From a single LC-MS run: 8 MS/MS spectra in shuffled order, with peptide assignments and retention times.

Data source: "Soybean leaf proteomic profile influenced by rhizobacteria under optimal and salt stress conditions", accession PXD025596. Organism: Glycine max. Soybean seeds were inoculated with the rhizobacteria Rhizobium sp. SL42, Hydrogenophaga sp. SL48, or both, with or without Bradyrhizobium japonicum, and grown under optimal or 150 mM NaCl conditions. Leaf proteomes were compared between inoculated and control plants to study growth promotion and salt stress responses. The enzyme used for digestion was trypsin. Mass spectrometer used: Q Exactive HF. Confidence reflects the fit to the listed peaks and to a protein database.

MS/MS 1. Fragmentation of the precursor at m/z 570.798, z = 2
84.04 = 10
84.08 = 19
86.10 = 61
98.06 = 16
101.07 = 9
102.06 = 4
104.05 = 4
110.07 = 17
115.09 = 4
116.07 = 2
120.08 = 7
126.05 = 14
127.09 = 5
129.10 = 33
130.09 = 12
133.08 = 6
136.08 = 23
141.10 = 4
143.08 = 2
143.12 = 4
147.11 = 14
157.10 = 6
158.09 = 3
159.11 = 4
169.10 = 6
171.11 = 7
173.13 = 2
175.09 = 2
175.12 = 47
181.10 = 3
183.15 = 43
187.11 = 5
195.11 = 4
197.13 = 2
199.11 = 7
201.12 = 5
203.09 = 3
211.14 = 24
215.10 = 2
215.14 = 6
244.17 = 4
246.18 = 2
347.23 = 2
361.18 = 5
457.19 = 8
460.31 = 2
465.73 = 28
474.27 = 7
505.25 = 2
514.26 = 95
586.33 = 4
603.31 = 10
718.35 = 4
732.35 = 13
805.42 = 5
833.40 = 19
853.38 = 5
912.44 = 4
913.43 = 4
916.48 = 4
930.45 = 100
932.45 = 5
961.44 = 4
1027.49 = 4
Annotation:
| m/z | ion |
|---|---|
| 84.04 | imm. E-H2O |
| 86.10 | imm. L/I |
| 102.06 | imm. E |
| 158.09 | y(1)-NH3 |
| 171.11 | internal PT-CO |
| 175.12 | y(1) |
| 181.10 | internal PT-H2O |
| 183.15 | a(2) |
| 195.11 | internal PP |
| 199.11 | internal PT |
| 211.14 | b(2) |
| 361.18 | y(3) |
| 465.73 | y(8)^2 |
| 474.27 | y(4) |
| 505.25 | y(9)-H2O^2 |
| 514.26 | y(9)^2 |
| 603.31 | y(5) |
| 732.35 | y(6) |
| 833.40 | y(7) |
| 912.44 | y(8)-H2O |
| 913.43 | y(8)-NH3 |
| 930.45 | y(8) |
Leading candidate: IPPTEEIADR
Reliability: very high
Recorded at 57.9 min

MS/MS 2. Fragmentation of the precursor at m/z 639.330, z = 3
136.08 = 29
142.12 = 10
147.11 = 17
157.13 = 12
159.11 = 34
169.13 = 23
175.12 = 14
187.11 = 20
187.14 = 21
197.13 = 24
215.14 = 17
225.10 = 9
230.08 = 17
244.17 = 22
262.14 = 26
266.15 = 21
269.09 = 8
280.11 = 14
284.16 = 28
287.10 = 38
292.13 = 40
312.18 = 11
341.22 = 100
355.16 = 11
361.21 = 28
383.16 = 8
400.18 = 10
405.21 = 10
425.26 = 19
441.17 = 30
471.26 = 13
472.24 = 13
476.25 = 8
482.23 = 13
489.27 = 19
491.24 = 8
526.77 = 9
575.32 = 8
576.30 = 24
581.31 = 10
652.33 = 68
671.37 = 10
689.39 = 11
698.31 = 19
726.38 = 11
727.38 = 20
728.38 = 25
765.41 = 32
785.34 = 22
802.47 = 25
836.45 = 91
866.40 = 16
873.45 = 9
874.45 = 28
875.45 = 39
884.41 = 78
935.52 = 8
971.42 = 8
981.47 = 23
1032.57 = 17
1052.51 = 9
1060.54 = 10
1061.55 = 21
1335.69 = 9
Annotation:
| m/z | ion |
|---|---|
| 136.08 | imm. Y |
| 147.11 | y(1) |
| 159.11 | a(2) |
| 169.13 | internal PV-CO |
| 187.11 | b(2) |
| 197.13 | internal PV |
| 225.10 | internal HS |
| 262.14 | y(2) |
| 292.13 | internal YQ |
| 361.21 | y(3) |
| 405.21 | internal IYQ |
| 441.17 | internal HSTD |
| 471.26 | y(4)-H2O |
| 472.24 | y(4)-NH3 |
| 476.25 | internal AIYQ |
| 482.23 | b(10)-H2O^2 |
| 489.27 | y(4) |
| 491.24 | b(10)^2 |
| 581.31 | b(6) |
| 652.33 | y(5) |
| 765.41 | y(6) |
| 836.45 | y(7) |
| 866.40 | b(9)-H2O |
| 884.41 | b(9) |
| 935.52 | y(8) |
| 981.47 | b(10) |
| 1032.57 | y(9) |
| 1335.69 | y(12) |
Leading candidate: VSSAVHSTDPVAIYQVDK
Reliability: very high
Recorded at 76.7 min

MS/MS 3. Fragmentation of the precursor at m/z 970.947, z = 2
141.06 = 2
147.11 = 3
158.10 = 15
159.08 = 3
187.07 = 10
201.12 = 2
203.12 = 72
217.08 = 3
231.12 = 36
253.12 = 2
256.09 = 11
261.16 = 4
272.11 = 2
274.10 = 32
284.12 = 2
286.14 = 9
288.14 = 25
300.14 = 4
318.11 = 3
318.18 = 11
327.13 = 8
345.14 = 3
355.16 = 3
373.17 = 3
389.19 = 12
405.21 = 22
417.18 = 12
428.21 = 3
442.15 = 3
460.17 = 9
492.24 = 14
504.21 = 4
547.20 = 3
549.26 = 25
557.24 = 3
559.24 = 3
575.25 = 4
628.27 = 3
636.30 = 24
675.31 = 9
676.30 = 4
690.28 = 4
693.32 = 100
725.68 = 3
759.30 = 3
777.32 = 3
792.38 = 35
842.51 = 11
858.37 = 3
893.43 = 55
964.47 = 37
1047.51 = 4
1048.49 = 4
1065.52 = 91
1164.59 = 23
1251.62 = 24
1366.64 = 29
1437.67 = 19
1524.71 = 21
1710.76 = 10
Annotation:
| m/z | ion |
|---|---|
| 141.06 | internal SA-H2O |
| 147.11 | y(1) |
| 159.08 | internal SA |
| 187.07 | internal GE |
| 201.12 | internal VT |
| 203.12 | a(2) |
| 217.08 | internal ES |
| 231.12 | b(2) |
| 256.09 | internal GES-H2O |
| 261.16 | y(2) |
| 274.10 | internal GES |
| 286.14 | internal VGE |
| 288.14 | b(3) |
| 318.18 | y(3) |
| 345.14 | internal GESA |
| 373.17 | internal VGES |
| 389.19 | a(4) |
| 405.21 | y(4) |
| 417.18 | b(4) |
| 492.24 | y(5) |
| 504.21 | b(5) |
| 549.26 | y(6) |
| 557.24 | b(6)-H2O |
| 575.25 | b(6) |
| 636.30 | y(7) |
| 675.31 | y(8)-H2O |
| 676.30 | y(8)-NH3 |
| 690.28 | b(7) |
| 693.32 | y(8) |
| 759.30 | b(8)-H2O |
| 792.38 | y(9) |
| 858.37 | b(9)-H2O |
| 893.43 | y(10) |
| 964.47 | y(11) |
| 1047.51 | y(12)-H2O |
| 1048.49 | y(12)-NH3 |
| 1065.52 | y(12) |
| 1164.59 | y(13) |
| 1251.62 | y(14) |
| 1366.64 | y(15) |
| 1437.67 | y(16) |
| 1524.71 | y(17) |
| 1710.76 | y(19) |
Leading candidate: MVGESADSVTATVGSGSSGNK
Reliability: very high
Recorded at 64.1 min

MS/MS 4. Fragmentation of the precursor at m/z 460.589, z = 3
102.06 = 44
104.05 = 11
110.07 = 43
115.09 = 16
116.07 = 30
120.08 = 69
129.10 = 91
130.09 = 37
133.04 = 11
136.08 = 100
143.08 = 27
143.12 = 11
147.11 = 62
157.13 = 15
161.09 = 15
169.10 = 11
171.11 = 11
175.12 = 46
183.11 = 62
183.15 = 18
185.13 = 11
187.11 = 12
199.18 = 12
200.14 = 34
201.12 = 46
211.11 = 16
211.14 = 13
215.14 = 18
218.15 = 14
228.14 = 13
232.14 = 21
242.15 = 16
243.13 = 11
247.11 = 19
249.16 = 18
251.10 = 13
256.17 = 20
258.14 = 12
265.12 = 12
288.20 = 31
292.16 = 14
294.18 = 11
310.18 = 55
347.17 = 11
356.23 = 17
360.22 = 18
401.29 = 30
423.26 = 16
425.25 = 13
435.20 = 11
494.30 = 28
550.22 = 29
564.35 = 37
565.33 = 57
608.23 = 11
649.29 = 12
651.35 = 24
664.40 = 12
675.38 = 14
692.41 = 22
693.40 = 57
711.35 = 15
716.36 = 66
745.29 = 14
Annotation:
| m/z | ion |
|---|---|
| 129.10 | y(1)-H2O |
| 130.09 | y(1)-NH3 |
| 136.08 | imm. Y |
| 147.11 | y(1) |
| 169.10 | b(2)-NH3 |
| 228.14 | internal GGL |
| 242.15 | internal VAA |
| 256.17 | internal AAL |
| 258.14 | internal GLS |
| 292.16 | b(7)-H2O^2 |
| 310.18 | y(2) |
| 356.23 | b(4) |
| 423.26 | y(3) |
| 425.25 | b(5)-H2O |
| 494.30 | y(4) |
| 565.33 | y(5) |
| 664.40 | y(6) |
| 716.36 | b(8) |
Leading candidate: KGGLSTGDVAALYK
Reliability: very high
Recorded at 79.0 min

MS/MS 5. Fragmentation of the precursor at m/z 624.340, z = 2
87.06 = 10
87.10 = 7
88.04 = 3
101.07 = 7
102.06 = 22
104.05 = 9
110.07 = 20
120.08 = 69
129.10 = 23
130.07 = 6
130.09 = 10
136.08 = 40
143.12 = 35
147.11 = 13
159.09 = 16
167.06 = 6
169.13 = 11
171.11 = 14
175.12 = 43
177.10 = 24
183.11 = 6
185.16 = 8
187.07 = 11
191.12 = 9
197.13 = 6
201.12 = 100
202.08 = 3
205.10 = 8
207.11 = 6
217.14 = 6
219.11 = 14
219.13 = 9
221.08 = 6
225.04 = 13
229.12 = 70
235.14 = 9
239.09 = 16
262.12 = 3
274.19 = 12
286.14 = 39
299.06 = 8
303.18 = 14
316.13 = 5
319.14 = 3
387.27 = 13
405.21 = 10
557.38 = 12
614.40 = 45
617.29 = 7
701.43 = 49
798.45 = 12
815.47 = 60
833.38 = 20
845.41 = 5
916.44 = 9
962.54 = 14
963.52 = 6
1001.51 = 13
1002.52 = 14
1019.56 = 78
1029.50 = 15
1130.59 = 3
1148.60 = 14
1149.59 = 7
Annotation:
| m/z | ion |
|---|---|
| 87.06 | imm. N |
| 102.06 | imm. E |
| 120.08 | imm. F |
| 143.12 | internal GL-CO |
| 171.11 | internal GL |
| 175.12 | y(1) |
| 177.10 | internal GF-CO |
| 187.07 | internal EG |
| 201.12 | a(2) |
| 202.08 | internal NS |
| 205.10 | internal GF |
| 229.12 | b(2) |
| 262.12 | internal FN |
| 274.19 | y(2) |
| 286.14 | b(3) |
| 319.14 | internal GFN |
| 387.27 | y(3) |
| 557.38 | y(5) |
| 614.40 | y(6) |
| 701.43 | y(7) |
| 798.45 | y(8)-NH3 |
| 815.47 | y(8) |
| 962.54 | y(9) |
| 1019.56 | y(10) |
| 1130.59 | y(11)-H2O |
| 1148.60 | y(11) |
Leading candidate: VEGFNSGGLLVR
Reliability: very high
Recorded at 90.7 min

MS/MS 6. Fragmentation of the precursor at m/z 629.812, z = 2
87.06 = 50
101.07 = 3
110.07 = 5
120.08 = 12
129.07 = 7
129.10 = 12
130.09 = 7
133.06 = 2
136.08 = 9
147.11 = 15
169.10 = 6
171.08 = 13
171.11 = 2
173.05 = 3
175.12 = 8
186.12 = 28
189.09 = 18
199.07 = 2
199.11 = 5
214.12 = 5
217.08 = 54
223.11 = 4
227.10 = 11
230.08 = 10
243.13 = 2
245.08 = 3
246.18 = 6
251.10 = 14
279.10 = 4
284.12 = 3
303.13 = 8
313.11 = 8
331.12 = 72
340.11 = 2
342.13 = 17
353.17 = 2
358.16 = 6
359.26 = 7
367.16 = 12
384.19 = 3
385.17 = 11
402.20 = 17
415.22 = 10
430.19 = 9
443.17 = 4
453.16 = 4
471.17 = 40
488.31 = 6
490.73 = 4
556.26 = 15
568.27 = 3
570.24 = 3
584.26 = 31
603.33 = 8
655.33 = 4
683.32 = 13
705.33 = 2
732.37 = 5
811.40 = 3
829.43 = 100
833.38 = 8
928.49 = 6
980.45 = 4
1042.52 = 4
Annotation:
| m/z | ion |
|---|---|
| 87.06 | imm. N |
| 129.10 | y(1)-H2O |
| 130.09 | y(1)-NH3 |
| 147.11 | y(1) |
| 186.12 | internal NV-CO |
| 189.09 | a(2) |
| 199.07 | b(2)-H2O |
| 199.11 | internal PE-CO |
| 214.12 | internal NV |
| 217.08 | b(2) |
| 227.10 | internal PE |
| 230.08 | internal DN |
| 243.13 | internal EI |
| 245.08 | internal ED |
| 246.18 | y(2) |
| 303.13 | a(3) |
| 313.11 | b(3)-H2O |
| 331.12 | b(3) |
| 342.13 | internal PED |
| 358.16 | internal DEI |
| 359.26 | y(3) |
| 402.20 | a(4) |
| 415.22 | y(7)^2 |
| 430.19 | b(4) |
| 471.17 | internal PEDE |
| 488.31 | y(4) |
| 584.26 | internal PEDEI |
| 603.33 | y(5) |
| 683.32 | internal PEDEIV |
| 732.37 | y(6) |
| 829.43 | y(7) |
| 928.49 | y(8) |
Leading candidate: TDNVPEDEIVK
Reliability: very high
Recorded at 61.3 min

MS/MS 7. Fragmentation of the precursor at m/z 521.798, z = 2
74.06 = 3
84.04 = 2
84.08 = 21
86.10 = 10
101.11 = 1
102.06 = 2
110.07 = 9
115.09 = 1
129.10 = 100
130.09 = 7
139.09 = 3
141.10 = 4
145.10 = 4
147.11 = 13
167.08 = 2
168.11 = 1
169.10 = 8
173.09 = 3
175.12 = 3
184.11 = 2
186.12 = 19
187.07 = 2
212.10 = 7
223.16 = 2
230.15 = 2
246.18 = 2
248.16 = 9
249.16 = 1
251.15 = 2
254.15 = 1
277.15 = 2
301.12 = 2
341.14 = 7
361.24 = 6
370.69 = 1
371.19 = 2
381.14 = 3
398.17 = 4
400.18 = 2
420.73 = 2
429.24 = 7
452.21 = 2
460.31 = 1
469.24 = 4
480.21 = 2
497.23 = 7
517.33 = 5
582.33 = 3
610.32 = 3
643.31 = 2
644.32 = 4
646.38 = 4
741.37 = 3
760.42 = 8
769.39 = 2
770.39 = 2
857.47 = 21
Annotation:
| m/z | ion |
|---|---|
| 74.06 | imm. T |
| 84.04 | imm. E-H2O |
| 84.08 | imm. K-NH3 |
| 86.10 | imm. L/I |
| 101.11 | imm. K |
| 102.06 | imm. E |
| 129.10 | y(1)-H2O |
| 130.09 | y(1)-NH3 |
| 147.11 | y(1) |
| 168.11 | b(2)-H2O |
| 169.10 | b(2)-NH3 |
| 186.12 | b(2) |
| 230.15 | y(2)-H2O |
| 248.16 | y(2) |
| 301.12 | internal NEG |
| 341.14 | internal PNE |
| 361.24 | y(3) |
| 398.17 | internal PNEG |
| 400.18 | internal NEGV |
| 420.73 | y(8)-NH3^2 |
| 429.24 | y(8)^2 |
| 460.31 | y(4) |
| 469.24 | internal KPNE |
| 497.23 | internal PNEGV |
| 517.33 | y(5) |
| 610.32 | internal PNEGVL |
| 646.38 | y(6) |
| 760.42 | y(7) |
| 857.47 | y(8) |
Leading candidate: GKPNEGVLTK
Reliability: very high
Recorded at 38.3 min

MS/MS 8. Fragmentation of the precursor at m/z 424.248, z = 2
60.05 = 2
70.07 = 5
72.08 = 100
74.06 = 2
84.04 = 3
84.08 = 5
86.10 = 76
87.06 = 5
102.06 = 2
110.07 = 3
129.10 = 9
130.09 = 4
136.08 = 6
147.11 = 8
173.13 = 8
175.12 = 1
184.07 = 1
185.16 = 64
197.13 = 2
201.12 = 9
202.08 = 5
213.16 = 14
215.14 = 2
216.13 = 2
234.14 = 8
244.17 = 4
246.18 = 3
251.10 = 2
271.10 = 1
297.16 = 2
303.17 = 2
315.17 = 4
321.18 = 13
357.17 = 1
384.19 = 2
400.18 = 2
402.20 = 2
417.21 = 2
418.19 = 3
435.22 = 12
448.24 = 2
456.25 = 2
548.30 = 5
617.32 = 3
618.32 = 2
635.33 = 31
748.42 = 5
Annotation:
| m/z | ion |
|---|---|
| 60.05 | imm. S |
| 72.08 | imm. V |
| 84.08 | imm. K-NH3 |
| 86.10 | imm. L/I |
| 87.06 | imm. N |
| 129.10 | y(1)-H2O |
| 130.09 | y(1)-NH3 |
| 147.11 | y(1) |
| 173.13 | internal LS-CO |
| 184.07 | internal NS-H2O |
| 185.16 | a(2) |
| 201.12 | internal LS |
| 202.08 | internal NS |
| 213.16 | b(2) |
| 216.13 | y(2)-H2O |
| 234.14 | y(2) |
| 297.16 | internal SLN-H2O |
| 303.17 | y(3)-H2O |
| 315.17 | internal SLN |
| 321.18 | y(3) |
| 402.20 | internal SLNS |
| 417.21 | y(4)-H2O |
| 418.19 | y(4)-NH3 |
| 435.22 | y(4) |
| 548.30 | y(5) |
| 617.32 | y(6)-H2O |
| 635.33 | y(6) |
| 748.42 | y(7) |
Leading candidate: VLSLNSSK
Reliability: very high
Recorded at 49.8 min